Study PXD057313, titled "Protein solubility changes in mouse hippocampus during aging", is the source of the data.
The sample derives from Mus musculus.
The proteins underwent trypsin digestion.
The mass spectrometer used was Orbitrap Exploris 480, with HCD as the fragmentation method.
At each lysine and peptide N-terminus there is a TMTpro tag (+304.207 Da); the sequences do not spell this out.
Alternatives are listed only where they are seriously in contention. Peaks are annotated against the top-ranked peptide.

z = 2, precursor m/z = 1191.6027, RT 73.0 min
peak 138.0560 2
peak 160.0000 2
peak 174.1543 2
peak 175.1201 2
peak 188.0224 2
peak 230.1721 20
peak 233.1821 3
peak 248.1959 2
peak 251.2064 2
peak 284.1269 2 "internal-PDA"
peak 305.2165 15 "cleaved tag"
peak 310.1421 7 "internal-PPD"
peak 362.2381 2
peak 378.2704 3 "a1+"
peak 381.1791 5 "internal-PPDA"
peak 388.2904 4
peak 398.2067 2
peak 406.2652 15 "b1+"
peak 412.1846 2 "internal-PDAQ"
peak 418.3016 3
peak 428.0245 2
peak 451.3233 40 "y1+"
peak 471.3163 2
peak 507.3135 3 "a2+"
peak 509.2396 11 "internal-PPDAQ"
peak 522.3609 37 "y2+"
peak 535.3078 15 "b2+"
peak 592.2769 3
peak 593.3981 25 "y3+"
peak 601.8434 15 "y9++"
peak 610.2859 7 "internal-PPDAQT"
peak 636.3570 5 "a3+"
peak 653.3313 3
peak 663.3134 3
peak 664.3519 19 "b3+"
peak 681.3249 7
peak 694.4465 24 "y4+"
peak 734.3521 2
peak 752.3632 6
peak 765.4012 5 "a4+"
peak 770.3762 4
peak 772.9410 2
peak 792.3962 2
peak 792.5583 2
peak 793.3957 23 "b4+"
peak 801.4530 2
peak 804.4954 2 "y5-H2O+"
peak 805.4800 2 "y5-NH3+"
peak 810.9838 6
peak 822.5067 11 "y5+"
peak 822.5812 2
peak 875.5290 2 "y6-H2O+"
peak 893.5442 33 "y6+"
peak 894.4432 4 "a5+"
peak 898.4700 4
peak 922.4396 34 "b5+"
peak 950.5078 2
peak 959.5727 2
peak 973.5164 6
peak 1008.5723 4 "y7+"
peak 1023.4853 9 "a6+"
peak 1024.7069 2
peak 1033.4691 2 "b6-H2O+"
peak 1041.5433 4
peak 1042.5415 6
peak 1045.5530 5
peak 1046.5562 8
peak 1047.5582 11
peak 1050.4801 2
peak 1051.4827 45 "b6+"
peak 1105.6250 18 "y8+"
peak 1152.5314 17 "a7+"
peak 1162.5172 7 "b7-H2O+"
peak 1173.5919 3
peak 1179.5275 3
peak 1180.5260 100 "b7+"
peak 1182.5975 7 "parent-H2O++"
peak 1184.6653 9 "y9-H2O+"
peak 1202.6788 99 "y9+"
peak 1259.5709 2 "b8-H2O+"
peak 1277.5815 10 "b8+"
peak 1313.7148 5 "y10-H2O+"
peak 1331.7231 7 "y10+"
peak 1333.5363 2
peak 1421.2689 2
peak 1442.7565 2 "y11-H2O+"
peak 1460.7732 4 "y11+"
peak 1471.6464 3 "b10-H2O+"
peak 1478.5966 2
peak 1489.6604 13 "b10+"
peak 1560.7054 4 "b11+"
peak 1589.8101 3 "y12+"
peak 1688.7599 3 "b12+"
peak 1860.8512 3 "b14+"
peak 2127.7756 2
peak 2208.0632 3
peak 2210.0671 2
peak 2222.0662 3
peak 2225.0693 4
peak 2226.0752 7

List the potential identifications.
TEEEEEEPPDAQTAAK (prob. 99%)

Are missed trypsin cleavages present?
Zero.